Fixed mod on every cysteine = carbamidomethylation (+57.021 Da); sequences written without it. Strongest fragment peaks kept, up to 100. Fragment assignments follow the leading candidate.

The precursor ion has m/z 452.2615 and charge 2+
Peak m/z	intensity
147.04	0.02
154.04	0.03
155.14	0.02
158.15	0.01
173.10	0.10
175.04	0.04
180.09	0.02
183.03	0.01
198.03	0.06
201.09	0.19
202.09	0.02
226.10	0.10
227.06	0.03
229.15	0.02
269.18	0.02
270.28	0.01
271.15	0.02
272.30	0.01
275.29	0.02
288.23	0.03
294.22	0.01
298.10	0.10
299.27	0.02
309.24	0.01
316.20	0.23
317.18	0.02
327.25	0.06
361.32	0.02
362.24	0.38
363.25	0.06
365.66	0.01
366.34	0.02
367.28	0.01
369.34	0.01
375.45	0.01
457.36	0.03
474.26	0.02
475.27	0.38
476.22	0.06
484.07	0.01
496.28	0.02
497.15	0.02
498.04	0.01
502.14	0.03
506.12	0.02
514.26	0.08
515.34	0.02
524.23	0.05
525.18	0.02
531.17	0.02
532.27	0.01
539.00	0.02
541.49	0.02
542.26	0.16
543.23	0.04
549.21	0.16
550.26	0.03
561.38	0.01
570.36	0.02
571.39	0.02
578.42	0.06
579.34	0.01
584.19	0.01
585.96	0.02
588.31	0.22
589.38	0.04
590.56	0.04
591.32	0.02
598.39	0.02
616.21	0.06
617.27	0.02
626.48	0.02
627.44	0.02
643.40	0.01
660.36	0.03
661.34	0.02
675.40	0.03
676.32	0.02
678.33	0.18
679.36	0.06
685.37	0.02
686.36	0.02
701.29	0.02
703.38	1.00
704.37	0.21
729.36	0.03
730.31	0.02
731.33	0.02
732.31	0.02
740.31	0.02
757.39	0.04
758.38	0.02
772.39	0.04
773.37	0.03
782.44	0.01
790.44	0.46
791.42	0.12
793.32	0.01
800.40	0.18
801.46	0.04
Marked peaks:
- 147.04: y1+
- 275.29: y2+
- 362.24: y3+
- 475.27: y4+
- 588.31: y5+
- 703.38: y6+
- 790.44: y7+
- 201.09: b2+
- 316.20: b3+
- 542.26: b5+
- 757.39: b7+
- 457.36: y4-H2O+
- 686.36: y6-NH3+
- 772.39: y7-H2O+
- 298.10: b3-H2O+
- 524.23: b5-H2O+
- 740.31: b7-NH3+
- 173.10: a2+
- 288.23: a3+
- 729.36: a7+
- 363.25: y3+ isotope
- 476.22: y4+ isotope
- 525.18: b5-H2O+ isotope
- 543.23: b5+ isotope
- 589.38: y5+ isotope
- 704.37: y6+ isotope
- 758.38: b7+ isotope
- 791.42: y7+ isotope
ID: LSDLLSQK
Assignment confidence: very high, 99%
Elemental formula: C39H70N10O14; Precursor mass error: +1.3 ppm; Explained intensity: 65%; Bonds covered: 7 of 7; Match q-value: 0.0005; Protein's organism: Bdellovibrio bacteriovorus; Residues whose order the peaks leave open: none

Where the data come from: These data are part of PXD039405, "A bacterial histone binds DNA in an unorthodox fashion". The sample: organism: Bdellovibrio bacteriovorus; material: cells; extract: sucrose gradient top fraction (soluble cytosolic proteins); method: LTQ Orbitrap Velos, CID, 120 min stepped gradient. For digestion, trypsin was used. Fragmentation was done with CID. Fragment masses are of low resolution, good to about 0.5 m/z.